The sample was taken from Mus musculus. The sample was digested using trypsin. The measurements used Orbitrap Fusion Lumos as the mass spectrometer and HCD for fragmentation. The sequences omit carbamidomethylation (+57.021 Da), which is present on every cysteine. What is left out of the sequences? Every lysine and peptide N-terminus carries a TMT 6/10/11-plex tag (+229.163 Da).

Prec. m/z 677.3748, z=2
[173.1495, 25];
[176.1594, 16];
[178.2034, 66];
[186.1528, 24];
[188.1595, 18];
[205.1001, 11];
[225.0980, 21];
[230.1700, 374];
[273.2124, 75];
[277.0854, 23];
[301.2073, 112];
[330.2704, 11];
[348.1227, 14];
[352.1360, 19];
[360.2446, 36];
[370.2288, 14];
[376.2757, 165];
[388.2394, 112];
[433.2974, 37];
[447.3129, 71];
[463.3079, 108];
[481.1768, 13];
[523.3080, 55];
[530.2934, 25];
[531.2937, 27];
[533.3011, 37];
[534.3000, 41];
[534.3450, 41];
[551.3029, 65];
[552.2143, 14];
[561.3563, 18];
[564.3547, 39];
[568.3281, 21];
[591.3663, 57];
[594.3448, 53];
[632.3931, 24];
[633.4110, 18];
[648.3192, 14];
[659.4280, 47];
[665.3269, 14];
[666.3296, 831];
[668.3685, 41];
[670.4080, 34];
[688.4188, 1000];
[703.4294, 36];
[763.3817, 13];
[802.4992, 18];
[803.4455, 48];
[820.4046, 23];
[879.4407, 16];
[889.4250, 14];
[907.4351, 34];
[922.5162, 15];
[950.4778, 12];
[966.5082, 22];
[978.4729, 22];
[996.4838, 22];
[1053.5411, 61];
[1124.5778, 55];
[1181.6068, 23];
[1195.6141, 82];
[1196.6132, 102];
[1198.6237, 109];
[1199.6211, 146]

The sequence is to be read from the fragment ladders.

Taking the precursor at m/z 677.3748 with its charge of 2+, we get a neutral mass of 1352.735 Da.

y series, reading in from the C-terminus, initial value water plus a proton (19.018):
y1 376.2757: +357.2579 = K(+229.16)
y2 447.3129: +71.0372 = A
y3 534.3450: +87.0321 = S
y4 591.3663: +57.0213 = G
y5 688.4188: +97.0525 = P
y6 803.4455: +115.0267 = D
y7 966.5082: +163.0627 = Y
y8 1053.5411: +87.0329 = S
Interval from the last y ion to the full peptide (MH+): 300.20 = A with the terminal +229.16

b ions read from the N-terminal end; the starting point is a proton (1.007):
b1 301.2073: +300.2000 = A with the terminal +229.16
b2 388.2394: +87.0321 = S
b3 551.3029: +163.0635 = Y
b4 666.3296: +115.0267 = D
b5 763.3817: +97.0521 = P
b6 820.4046: +57.0229 = G
b7 907.4351: +87.0305 = S
b8 978.4729: +71.0378 = A
From: last b ion; to: whole peptide (MH+ - H2O); difference: 357.26 = K(+229.16)

This spectrum was matched to ASYDPGSAK, which has a computed mass of 1352.734 Da.

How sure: firm
Ion assignments:
- 230.1700: cleaved tag
- 273.2124: a1
- 301.2073: b1
- 360.2446: a2
- 370.2288: b2-H2O
- 376.2757: y1
- 388.2394: b2
- 447.3129: y2
- 523.3080: a3
- 534.3450: y3
- 551.3029: b3
- 591.3663: y4
- 648.3192: b4-H2O
- 666.3296: b4
- 668.3685: precursor-H2O^2+
- 670.4080: y5-H2O
- 688.4188: y5
- 763.3817: b5
- 803.4455: y6
- 820.4046: b6
- 879.4407: a7
- 889.4250: b7-H2O
- 907.4351: b7
- 950.4778: a8
- 966.5082: y7
- 978.4729: b8
- 1053.5411: y8